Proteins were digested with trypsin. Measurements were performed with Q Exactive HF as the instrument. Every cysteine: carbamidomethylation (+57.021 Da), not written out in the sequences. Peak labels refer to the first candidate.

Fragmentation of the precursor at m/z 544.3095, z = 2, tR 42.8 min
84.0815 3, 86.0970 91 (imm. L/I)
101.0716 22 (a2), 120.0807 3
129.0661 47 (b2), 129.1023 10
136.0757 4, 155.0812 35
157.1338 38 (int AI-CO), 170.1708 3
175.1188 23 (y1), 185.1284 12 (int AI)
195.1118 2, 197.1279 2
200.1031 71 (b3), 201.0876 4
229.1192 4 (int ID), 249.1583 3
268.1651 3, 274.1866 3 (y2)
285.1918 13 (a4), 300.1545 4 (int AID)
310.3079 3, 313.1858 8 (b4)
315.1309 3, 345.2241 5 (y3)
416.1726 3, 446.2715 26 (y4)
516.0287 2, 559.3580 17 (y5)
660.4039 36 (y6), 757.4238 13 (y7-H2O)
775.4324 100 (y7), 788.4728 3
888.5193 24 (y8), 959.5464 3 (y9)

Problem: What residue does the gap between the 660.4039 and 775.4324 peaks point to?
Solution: The spacing of 115.0285 matches aspartate (D), whose residue mass is 115.0269.

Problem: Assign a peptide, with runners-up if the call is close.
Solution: GAAIDTITAVR, very strong, 99%